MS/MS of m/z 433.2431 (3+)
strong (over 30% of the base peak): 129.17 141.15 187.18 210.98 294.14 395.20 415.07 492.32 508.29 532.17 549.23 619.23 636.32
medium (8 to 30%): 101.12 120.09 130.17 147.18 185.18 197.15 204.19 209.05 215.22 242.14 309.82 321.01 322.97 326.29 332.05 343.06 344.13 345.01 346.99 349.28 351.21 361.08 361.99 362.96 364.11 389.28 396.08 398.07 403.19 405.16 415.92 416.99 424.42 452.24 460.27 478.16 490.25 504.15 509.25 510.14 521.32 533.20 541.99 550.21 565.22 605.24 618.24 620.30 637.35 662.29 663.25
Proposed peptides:
- K(+57.02)YEAIQLTFK: 50%
- (+57.02)-KYEAIQLTFK: 15%
Positional isomers that this scan does not fully resolve.
Peak identities for the leading candidate: 120.09 = imm F, 129.17 = y1-H2O, 147.18 = y1, 294.14 = y2, 395.20 = y3, 396.08 = y3+i, 452.24 = b7^2, 478.16 = b3, 490.25 = y4-H2O, 508.29 = y4, 509.25 = y4+i, 532.17 = b4-NH3, 533.20 = b4-NH3+i, 549.23 = b4, 550.21 = b4+i, 636.32 = y5, 637.35 = y5+i, 662.29 = b5, 663.25 = b5+i

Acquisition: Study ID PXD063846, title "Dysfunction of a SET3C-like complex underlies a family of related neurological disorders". Origin (species): Mus musculus. Conditions of this sample: material: cells; treatment: bait: wild-type EGFP-ANKRD11. Cleaved with trypsin. Note that fragmentation was by HCD. The fragment scans are low resolution (about ±0.5 m/z).